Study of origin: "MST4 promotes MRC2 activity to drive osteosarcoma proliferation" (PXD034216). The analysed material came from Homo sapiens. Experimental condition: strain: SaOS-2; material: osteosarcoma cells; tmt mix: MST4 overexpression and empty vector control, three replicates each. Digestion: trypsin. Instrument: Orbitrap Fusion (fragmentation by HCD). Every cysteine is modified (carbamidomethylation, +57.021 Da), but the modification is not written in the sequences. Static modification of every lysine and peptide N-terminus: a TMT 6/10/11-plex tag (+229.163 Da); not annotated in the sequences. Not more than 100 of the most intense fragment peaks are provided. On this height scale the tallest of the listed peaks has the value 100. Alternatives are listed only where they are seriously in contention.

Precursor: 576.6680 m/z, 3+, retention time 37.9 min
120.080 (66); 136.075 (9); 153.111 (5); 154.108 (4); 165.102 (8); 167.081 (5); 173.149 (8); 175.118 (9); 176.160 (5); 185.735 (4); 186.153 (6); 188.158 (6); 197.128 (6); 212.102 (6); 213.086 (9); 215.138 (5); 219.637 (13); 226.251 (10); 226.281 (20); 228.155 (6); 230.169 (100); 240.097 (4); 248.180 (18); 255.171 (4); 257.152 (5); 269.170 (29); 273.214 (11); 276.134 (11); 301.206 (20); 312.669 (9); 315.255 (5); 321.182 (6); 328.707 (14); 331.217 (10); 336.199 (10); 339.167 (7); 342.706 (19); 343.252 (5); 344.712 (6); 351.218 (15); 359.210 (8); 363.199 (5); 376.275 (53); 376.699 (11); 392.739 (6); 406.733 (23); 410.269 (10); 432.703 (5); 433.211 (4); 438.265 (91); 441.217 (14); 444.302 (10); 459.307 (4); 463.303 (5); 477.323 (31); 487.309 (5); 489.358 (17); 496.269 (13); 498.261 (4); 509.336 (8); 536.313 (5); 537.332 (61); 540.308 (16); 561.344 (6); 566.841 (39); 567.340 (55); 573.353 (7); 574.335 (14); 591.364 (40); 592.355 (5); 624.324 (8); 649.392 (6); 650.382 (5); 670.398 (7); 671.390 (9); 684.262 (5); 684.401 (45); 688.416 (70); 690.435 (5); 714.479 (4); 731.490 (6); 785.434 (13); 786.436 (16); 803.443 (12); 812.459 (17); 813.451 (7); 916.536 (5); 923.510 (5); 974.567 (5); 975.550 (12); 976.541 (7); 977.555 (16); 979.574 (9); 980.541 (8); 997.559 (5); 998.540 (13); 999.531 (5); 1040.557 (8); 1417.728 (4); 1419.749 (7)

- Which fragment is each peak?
  - y(1) +K, 376.275
- y(2) +T, 477.323
- y(3) +N, 591.364
- y(4) +P, 688.416
- y(4)++, 344.712
- y(5) +D, 803.443
- b(1) +A, 301.206
- b(2) +H, 438.265
- b(2)++, 219.637
- b(3) +V, 537.332
- b(3)++, 269.170
- b(4) +F, 684.401
- b(4)++, 342.706
- b(5) +Q, 812.459
- b(5)++, 406.733
- y(2)-H2O, 459.307
- y(3)-H2O, 573.353
- y(3)-NH3, 574.335
- y(4)-NH3, 671.390
- y(4)-NH3++, 336.199
- y(5)-H2O, 785.434
- a(1), 273.214
- a(2), 410.269
- a(3), 509.336
- int. PN, 212.102
- int. DP, 213.086
- int. FQ, 276.134
- immonium F, 120.080
- cleaved tag, 230.169

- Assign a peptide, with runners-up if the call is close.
  AHVFQIDPNTK, probability 99%

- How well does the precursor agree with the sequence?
  The error is +2.9 ppm, given a calculated m/z of 576.6663.

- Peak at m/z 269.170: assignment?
  The ion at m/z 269.170 is b(3)++, corresponding to the first 3 residues (AHV), charge 2+.